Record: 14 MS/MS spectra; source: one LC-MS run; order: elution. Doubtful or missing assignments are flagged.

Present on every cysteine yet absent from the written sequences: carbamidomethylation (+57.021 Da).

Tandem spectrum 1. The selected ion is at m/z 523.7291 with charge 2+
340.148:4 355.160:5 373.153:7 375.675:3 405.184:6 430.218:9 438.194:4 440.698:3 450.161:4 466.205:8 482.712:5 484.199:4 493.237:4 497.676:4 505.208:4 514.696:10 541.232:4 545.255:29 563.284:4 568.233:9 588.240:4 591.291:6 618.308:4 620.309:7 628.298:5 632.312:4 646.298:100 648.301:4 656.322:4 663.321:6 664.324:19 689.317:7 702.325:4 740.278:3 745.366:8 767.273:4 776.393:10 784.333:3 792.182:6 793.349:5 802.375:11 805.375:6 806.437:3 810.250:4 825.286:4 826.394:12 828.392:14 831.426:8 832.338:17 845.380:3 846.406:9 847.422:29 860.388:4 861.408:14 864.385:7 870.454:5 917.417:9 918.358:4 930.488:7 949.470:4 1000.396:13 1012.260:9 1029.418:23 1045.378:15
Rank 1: EGDVTDEGPK
Est. probability: 99%
Calculated monoisotopic mass: 1045.4564 Da; Precursor error: -12.2 ppm; Explained intensity: 29%; Bonds covered: 6 of 9; Precursor neutral mass: 1045.444 Da
Marked peaks: y4 (430.22) | y5 (545.26) | y6 (646.30) | y7 (745.37) | y8 (860.39) | y9 (917.42) | y6-H2O (628.30) | b5-H2O (484.20)

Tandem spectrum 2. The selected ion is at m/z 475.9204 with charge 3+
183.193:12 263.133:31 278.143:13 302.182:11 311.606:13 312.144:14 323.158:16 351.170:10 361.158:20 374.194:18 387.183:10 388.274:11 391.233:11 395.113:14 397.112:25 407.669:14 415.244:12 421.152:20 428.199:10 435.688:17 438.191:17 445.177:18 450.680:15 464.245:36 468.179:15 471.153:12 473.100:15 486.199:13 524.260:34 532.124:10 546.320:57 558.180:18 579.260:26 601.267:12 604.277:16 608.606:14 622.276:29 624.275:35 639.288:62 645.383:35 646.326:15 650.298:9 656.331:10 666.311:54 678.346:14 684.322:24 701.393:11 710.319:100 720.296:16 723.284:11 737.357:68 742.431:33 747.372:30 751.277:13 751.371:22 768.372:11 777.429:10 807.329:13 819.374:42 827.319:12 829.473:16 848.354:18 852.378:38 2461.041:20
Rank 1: ASHTTVSPVGGLTAK
Est. probability: 90%
Calculated monoisotopic mass: 1424.7623 Da; Precursor error: -16.1 ppm; Explained intensity: 17%; Bonds covered: 4 of 14; Precursor neutral mass: 1424.739 Da
Marked peaks: y6 (546.32) | y7 (645.38) | y8 (742.43) | y9 (829.47) | y9^2+ (415.24) | b7 (684.32) | b7-H2O (666.31) | a7 (656.33)

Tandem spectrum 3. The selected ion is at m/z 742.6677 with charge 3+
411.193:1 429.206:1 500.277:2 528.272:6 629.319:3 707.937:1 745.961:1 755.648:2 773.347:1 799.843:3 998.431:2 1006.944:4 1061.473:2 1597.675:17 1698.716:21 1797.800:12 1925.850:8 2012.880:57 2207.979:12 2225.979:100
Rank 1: NVSQVTPTGSSHEEPEGEWR
Est. probability: 90%
Calculated monoisotopic mass: 2224.9985 Da; Precursor error: -7.7 ppm; Explained intensity: 92%; Bonds covered: 6 of 19; Precursor neutral mass: 2224.981 Da
Marked peaks: y6 (773.35) | y14 (1597.68) | y15 (1698.72) | y16 (1797.80) | y17 (1925.85) | y18 (2012.88) | y18^2+ (1006.94) | b4 (429.21) | b5 (528.27) | b6 (629.32) | y18-NH3^2+ (998.43) | b4-H2O (411.19) | a5 (500.28) | p (2225.98)

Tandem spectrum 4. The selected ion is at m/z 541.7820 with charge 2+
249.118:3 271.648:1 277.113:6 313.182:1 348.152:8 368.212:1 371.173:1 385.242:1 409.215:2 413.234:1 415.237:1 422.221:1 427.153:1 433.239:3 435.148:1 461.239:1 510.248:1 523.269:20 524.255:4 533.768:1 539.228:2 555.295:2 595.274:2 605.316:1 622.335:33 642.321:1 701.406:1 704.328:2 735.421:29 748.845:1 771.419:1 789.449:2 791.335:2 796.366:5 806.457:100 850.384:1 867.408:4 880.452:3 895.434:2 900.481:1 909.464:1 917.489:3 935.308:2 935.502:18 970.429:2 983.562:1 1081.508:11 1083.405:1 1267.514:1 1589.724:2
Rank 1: FEALVTSTSK
Est. probability: 99%
Calculated monoisotopic mass: 1081.5655 Da; Precursor error: -14.9 ppm; Explained intensity: 77%; Bonds covered: 6 of 9; Precursor neutral mass: 1081.549 Da
Marked peaks: y4 (422.22) | y5 (523.27) | y6 (622.34) | y7 (735.42) | y7^2+ (368.21) | y8 (806.46) | y9 (935.50) | b2 (277.11) | b3 (348.15) | b4 (461.24) | y6-NH3 (605.32) | y9-H2O (917.49) | a2 (249.12) | a4 (433.24) | int ALVT (385.24) | int EALV (413.23)

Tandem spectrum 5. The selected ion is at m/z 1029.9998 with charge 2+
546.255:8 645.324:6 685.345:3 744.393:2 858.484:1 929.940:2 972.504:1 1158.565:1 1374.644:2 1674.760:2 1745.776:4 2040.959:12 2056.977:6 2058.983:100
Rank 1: VTLANGESEDADLVVGADGAR
Est. probability: 90%
Calculated monoisotopic mass: 2057.9865 Da; Precursor error: -0.7 ppm; Explained intensity: 87%; Bonds covered: 9 of 20; Precursor neutral mass: 2057.985 Da
Marked peaks: y6 (546.26) | y7 (645.32) | y8 (744.39) | y10 (972.50) | y12 (1158.57) | y14 (1374.64) | y17 (1674.76) | y18 (1745.78) | y19^2+ (929.94) | b7 (685.35) | p (2058.98)

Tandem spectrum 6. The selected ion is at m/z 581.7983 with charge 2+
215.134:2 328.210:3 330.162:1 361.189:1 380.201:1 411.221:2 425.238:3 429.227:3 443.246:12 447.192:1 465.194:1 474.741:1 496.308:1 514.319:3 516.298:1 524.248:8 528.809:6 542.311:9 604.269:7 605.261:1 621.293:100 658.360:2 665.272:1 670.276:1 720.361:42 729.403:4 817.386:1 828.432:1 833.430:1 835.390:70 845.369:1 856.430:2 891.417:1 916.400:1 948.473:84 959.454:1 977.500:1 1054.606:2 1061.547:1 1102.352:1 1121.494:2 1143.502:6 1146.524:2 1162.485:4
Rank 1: TLLDVPGYER
Est. probability: 99%
Calculated monoisotopic mass: 1161.6030 Da; Precursor error: -18.0 ppm; Explained intensity: 85%; Bonds covered: 6 of 9; Precursor neutral mass: 1161.582 Da
Marked peaks: y4 (524.25) | y5 (621.29) | y6 (720.36) | y7 (835.39) | y8 (948.47) | y8^2+ (474.74) | y9 (1061.55) | b2 (215.13) | b4 (443.25) | b5 (542.31) | y5-NH3 (604.27) | y7-H2O (817.39) | b4-H2O (425.24) | a5 (514.32)

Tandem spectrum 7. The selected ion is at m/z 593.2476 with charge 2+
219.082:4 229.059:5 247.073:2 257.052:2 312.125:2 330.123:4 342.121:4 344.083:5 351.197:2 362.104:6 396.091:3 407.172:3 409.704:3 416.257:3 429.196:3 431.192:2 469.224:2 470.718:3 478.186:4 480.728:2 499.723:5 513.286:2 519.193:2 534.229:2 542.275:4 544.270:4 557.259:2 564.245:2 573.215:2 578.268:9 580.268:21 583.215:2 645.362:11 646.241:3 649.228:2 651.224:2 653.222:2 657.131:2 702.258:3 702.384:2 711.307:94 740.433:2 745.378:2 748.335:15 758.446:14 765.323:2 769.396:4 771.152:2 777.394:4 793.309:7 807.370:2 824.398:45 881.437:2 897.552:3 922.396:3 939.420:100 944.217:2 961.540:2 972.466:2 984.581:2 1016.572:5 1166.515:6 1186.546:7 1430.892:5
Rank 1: DMDIMNDGFK
Est. probability: 99%
Calculated monoisotopic mass: 1184.4842 Da; Precursor error: -3.0 ppm; Explained intensity: 61%; Bonds covered: 5 of 9; Precursor neutral mass: 1184.481 Da
Marked peaks: y3 (351.20) | y5 (580.27) | y6 (711.31) | y7 (824.40) | y8 (939.42) | b2 (247.07) | b3 (362.10) | y7-NH3 (807.37) | y8-NH3 (922.40) | b2-H2O (229.06) | b3-H2O (344.08) | b6-H2O (702.26) | a2 (219.08)

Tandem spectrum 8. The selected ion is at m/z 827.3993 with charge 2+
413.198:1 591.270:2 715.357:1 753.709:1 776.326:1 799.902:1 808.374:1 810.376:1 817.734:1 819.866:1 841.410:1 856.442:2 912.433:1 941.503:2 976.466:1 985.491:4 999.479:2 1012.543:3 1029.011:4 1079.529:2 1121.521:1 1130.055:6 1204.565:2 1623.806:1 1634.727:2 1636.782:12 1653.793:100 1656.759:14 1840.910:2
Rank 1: AHQIEGWLQEWEK
Est. probability: 60%
Next best: other (40%)
Precursor neutral mass: 1652.784 Da
Marked peaks: y4 (591.27) | y9 (1204.57) | p (1653.79)

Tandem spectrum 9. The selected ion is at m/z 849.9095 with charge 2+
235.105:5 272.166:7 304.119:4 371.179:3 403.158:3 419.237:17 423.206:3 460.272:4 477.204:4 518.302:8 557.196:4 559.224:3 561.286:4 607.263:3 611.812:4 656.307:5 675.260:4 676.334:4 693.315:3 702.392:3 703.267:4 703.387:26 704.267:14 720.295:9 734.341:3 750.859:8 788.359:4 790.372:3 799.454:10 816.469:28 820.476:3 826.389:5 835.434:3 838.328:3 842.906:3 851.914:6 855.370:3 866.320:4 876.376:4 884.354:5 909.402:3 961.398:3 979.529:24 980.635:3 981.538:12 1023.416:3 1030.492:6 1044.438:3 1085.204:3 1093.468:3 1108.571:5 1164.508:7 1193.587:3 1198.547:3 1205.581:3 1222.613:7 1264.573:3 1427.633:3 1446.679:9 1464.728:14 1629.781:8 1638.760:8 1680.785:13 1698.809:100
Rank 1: AYGGQNEYINAVFPR
Est. probability: 99%
Calculated monoisotopic mass: 1697.8162 Da; Precursor error: -6.9 ppm; Explained intensity: 62%; Bonds covered: 9 of 14; Precursor neutral mass: 1697.804 Da
Marked peaks: y2 (272.17) | y3 (419.24) | y4 (518.30) | y6 (703.39) | y7 (816.47) | y8 (979.53) | y9 (1108.57) | y10 (1222.61) | y10^2+ (611.81) | y13 (1464.73) | b2 (235.11) | b5 (477.20) | b7 (720.30) | b13 (1427.63) | y7-NH3 (799.45) | y10-NH3 (1205.58) | y13-H2O (1446.68) | b7-NH3 (703.27) | b8-NH3 (866.32) | b10-NH3 (1093.47) | b11-NH3 (1164.51) | p (1698.81)

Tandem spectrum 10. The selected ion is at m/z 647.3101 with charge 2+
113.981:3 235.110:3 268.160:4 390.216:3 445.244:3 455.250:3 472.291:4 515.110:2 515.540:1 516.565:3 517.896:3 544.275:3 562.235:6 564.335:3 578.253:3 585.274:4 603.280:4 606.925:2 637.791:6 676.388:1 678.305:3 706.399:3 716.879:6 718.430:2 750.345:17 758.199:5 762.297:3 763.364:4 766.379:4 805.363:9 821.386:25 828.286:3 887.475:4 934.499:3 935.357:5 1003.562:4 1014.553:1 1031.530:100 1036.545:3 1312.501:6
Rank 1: DFPLAFDNAQR
Est. probability: 90%
Calculated monoisotopic mass: 1292.6149 Da; Precursor error: -7.2 ppm; Explained intensity: 57%; Bonds covered: 4 of 10; Precursor neutral mass: 1292.606 Da
Marked peaks: y5 (603.28) | y6 (750.35) | y7 (821.39) | y9 (1031.53) | b5 (544.28) | y5-H2O (585.27) | a2 (235.11)

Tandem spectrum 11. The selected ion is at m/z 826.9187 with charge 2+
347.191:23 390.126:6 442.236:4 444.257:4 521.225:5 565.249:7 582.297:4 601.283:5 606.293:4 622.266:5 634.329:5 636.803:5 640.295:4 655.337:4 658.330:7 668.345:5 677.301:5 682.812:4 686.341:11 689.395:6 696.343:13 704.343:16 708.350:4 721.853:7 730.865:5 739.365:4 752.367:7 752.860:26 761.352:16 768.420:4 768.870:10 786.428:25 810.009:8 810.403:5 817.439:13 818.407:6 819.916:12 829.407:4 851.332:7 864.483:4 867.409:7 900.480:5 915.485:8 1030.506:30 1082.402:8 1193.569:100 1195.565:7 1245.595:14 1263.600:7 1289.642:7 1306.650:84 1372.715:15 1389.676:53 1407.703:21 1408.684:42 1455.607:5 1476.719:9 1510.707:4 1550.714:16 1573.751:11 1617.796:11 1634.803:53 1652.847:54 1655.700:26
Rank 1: KLTSQEVEDYLTNL
Est. probability: 90%
Calculated monoisotopic mass: 1651.8305 Da; Precursor error: -4.6 ppm; Explained intensity: 52%; Bonds covered: 6 of 13; Precursor neutral mass: 1651.823 Da
Marked peaks: y3 (347.19) | y7 (867.41) | b7 (786.43) | b8 (915.49) | b9 (1030.51) | b10 (1193.57) | b11 (1306.65) | b12 (1407.70) | b12^2+ (704.34) | b7-H2O (768.42) | b11-NH3 (1289.64) | b12-H2O (1389.68) | b13-H2O^2+ (752.37) | b13-NH3^2+ (752.86) | p-NH3^2+ (818.41) | p (1652.85) | int EDYL (521.23)

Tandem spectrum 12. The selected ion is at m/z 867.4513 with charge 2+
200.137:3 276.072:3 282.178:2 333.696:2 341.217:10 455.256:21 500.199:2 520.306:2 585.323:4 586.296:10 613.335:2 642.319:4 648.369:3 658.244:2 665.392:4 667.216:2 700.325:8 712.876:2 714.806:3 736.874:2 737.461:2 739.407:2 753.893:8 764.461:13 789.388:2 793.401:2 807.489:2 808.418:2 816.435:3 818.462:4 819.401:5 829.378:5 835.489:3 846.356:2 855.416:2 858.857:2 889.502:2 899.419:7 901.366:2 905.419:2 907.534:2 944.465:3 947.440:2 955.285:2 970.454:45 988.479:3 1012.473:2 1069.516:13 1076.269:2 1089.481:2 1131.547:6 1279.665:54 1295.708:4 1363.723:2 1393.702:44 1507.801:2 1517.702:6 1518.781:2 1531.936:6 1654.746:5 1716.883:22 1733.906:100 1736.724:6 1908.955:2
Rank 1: NLINPLVAAQNFEYK
Est. probability: 99%
Calculated monoisotopic mass: 1732.9148 Da; Precursor error: -15.4 ppm; Explained intensity: 70%; Bonds covered: 9 of 14; Precursor neutral mass: 1732.888 Da
Marked peaks: y4 (586.30) | y5 (700.33) | y7 (899.42) | y8 (970.45) | y9 (1069.52) | y11 (1279.67) | y12 (1393.70) | y13^2+ (753.89) | b3 (341.22) | b4 (455.26) | b6 (665.39) | b7 (764.46) | b8 (835.49) | b12 (1295.71) | b6-NH3 (648.37) | b8-NH3 (818.46) | b9-NH3 (889.50) | a2 (200.14) | p (1733.91)

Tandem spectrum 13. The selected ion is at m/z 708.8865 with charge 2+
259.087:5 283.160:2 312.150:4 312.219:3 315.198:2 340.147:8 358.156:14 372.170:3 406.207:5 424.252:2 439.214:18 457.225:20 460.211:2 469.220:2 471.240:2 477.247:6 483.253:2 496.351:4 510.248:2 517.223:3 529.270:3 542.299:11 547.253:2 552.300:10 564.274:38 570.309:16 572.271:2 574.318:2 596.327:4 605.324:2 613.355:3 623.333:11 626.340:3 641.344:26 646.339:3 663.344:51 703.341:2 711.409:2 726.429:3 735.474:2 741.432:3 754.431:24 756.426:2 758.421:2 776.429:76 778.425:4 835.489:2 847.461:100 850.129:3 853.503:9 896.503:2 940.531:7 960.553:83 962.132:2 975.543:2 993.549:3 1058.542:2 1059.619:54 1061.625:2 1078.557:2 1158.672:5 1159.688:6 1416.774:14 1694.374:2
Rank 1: EEVVLALVSAMQK
Est. probability: 99%
Calculated monoisotopic mass: 1415.7694 Da; Precursor error: -7.7 ppm; Explained intensity: 86%; Bonds covered: 9 of 12; Precursor neutral mass: 1415.758 Da
Marked peaks: y3 (406.21) | y4 (477.25) | y5 (564.27) | y6 (663.34) | y7 (776.43) | y8 (847.46) | y9 (960.55) | y10 (1059.62) | y11 (1158.67) | b2 (259.09) | b3 (358.16) | b4 (457.23) | b5 (570.31) | b6 (641.34) | b7 (754.43) | b8 (853.50) | b9 (940.53) | y4-NH3 (460.21) | y5-NH3 (547.25) | y7-H2O (758.42) | b3-H2O (340.15) | b4-H2O (439.21) | b5-H2O (552.30) | b6-H2O (623.33) | b8-H2O (835.49) | b10-H2O (993.55) | a6 (613.36) | a7 (726.43) | p (1416.77)

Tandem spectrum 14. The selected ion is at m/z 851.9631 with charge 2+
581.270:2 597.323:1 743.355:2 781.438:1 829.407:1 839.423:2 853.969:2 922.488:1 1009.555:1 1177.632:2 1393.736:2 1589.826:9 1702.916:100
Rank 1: IPVSEAAIDLIAFTDK
Est. probability: 90%
Calculated monoisotopic mass: 1701.9189 Da; Precursor error: -4.3 ppm; Explained intensity: 93%; Bonds covered: 6 of 15; Precursor neutral mass: 1701.912 Da
Marked peaks: y8 (922.49) | y11 (1177.63) | y13 (1393.74) | y15 (1589.83) | b6 (597.32) | b8 (781.44) | b10 (1009.56) | p (1702.92)

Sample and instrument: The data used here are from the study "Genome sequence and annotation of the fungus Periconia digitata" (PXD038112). Taxonomy: Periconia digitata. Proteomic data were generated to support genome annotation of the fungus Periconia digitata, grown in several liquid media. Mycelium proteins were extracted sequentially with different buffers and analysed by LC-MS/MS. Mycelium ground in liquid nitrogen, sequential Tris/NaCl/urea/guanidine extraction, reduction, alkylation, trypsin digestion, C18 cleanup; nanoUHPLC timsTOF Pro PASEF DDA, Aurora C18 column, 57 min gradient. Conditions of this sample: strain: Y3 (CNCM I-4278); material: mycelium. Digestion protease: trypsin. Data acquired on timsTOF Pro.